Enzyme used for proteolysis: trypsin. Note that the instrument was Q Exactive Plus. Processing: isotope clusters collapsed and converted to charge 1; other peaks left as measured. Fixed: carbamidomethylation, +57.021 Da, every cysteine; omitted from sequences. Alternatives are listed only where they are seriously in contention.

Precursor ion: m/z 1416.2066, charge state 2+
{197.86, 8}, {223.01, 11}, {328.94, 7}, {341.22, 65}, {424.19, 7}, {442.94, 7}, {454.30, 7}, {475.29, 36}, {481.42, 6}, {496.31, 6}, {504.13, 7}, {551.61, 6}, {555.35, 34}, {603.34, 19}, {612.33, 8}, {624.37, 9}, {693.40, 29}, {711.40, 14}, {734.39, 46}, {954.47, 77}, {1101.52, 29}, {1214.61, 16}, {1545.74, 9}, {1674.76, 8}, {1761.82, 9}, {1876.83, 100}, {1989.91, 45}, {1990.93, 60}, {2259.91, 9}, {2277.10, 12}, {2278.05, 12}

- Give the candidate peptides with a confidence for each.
  VIQLTSSIIDSEESDLFGYMQTNLK
ID confidence: 99%

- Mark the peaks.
  1876.83 (y16), 954.47 (y8), 341.22 (b3), 734.39 (y6), 1989.91 (y17), 475.29 (y4), 555.35 (b5), 1101.52 (y9), 603.34 (y5), 1214.61 (y10), 711.40 (b7-H2O), 624.37 (b6-H2O), 1761.82 (y15), 1545.74 (y13), 1674.76 (y14), 454.30 (b4)

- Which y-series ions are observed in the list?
  y4, y5, y6, y8, y9, y10, y13, y14, y15, y16 and y17.